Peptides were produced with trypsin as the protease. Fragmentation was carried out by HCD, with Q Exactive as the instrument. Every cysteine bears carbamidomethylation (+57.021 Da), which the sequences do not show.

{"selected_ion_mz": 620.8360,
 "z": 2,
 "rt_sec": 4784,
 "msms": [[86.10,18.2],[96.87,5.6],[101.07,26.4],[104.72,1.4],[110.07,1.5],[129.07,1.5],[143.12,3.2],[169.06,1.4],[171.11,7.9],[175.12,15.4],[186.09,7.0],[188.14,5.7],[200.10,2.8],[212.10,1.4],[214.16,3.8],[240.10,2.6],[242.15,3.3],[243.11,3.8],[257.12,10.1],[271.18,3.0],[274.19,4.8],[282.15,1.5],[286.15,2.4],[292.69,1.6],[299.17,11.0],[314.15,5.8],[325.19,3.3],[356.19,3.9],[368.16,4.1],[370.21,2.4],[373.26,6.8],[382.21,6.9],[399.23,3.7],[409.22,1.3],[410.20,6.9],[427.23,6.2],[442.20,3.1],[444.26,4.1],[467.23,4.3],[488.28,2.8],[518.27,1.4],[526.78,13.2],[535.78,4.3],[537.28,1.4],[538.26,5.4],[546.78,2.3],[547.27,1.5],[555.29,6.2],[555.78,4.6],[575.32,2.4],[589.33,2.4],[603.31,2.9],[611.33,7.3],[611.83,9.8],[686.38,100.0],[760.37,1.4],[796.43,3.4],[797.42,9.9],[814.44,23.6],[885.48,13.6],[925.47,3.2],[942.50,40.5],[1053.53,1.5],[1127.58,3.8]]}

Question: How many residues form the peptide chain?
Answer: 12 residues.

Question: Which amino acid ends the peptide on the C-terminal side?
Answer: Arginine, symbol R.

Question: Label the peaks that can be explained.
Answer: 175.12 is y1, 274.19 is y2, 373.26 is y3, 488.28 is y4, 589.33 is y5, 686.38 is y6, 814.44 is y7, 885.48 is y8, 942.50 is y9, 535.78 is y10^2, 1127.58 is y11, 171.11 is b2, 299.17 is b3, 356.19 is b4, 427.23 is b5, 555.29 is b6, 796.43 is y7-H2O, 797.42 is y7-NH3, 925.47 is y9-NH3, 1053.53 is y10-NH3, 526.78 is y10-H2O^2, 555.78 is y11-NH3^2, 282.15 is b3-NH3, 409.22 is b5-H2O, 410.20 is b5-NH3, 537.28 is b6-H2O, 538.26 is b6-NH3, 143.12 is a2, 271.18 is a3, 399.23 is a5, 611.83 is parent-H2O^2, 129.07 is int GA, 186.09 is int GQ, 200.10 is int AQ, 243.11 is int GQG, 257.12 is int QGA, 314.15 is int GQGA, 86.10 is imm L/I, 101.07 is imm Q

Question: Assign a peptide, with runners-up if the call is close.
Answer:
1) LGQGAQPTDVVR (prob. 99%)

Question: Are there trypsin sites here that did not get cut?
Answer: Zero.

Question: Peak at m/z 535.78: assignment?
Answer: m/z 535.78, ion y10^2, the last 10 residues (QGAQPTDVVR), charge 2+.

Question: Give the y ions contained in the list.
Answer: y1, y2, y3, y4, y5, y6, y7, y8, y9, y10 and y11.

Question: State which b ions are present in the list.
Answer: b2, b3, b4, b5 and b6.